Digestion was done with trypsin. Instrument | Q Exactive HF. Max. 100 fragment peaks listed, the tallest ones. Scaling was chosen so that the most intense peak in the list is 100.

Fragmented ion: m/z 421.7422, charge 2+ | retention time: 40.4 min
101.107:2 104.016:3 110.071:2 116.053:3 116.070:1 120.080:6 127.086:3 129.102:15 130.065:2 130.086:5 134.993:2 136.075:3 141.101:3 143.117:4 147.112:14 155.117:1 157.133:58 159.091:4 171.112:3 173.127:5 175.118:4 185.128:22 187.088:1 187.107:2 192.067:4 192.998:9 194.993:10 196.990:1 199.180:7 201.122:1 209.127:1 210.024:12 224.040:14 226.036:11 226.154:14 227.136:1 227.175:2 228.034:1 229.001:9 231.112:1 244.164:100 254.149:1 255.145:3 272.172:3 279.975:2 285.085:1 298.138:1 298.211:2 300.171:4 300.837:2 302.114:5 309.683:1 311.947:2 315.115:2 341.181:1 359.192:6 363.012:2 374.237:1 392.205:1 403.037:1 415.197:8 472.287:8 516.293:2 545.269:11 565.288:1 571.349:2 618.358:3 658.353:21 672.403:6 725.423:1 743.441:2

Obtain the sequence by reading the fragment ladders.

With m/z 421.7422 and charge 2+, the precursor has a neutral mass of 841.470 Da.

Here is the y series, read from the C-terminus and starting from water plus a proton (19.018):
y1 147.112: +128.094 = K
y2 244.164: +97.052 = P
y3 359.192: +115.028 = D
y4 545.269: +186.077 = W
y5 658.353: +113.084 = L/I
MH+ minus the last y ion: 184.12 = a gap that may be A + L/I (this step gives no order)

Reading the b ions from the N-terminus, with a proton (1.007) as the start:
b2 185.128: +184.121 = a gap that may be A + L/I (this step gives no order)
b3 298.211: +113.083 = L/I

Putting the steps together: {184.121}LWDPK. This is not a full sequence. L = Leu or Ile.

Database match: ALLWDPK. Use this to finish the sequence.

184.121 Da is AL, whose residues add up to 184.121.
The whole peptide comes to 841.470 Da, against 841.470 measured.

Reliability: very strong
Ion assignments:
m/z 147.112: y1
m/z 244.164: y2
m/z 359.192: y3
m/z 545.269: y4
m/z 658.353: y5
m/z 185.128: b2
m/z 298.211: b3
m/z 129.102: y1-H2O
m/z 130.086: y1-NH3
m/z 226.154: y2-H2O
m/z 227.136: y2-NH3
m/z 341.181: y3-H2O
m/z 157.133: a2
m/z 199.180: internal LL-CO
m/z 227.175: internal LL
m/z 300.171: internal LW
m/z 302.114: internal WD
m/z 415.197: internal LWD
m/z 101.107: immonium K
m/z 159.091: immonium W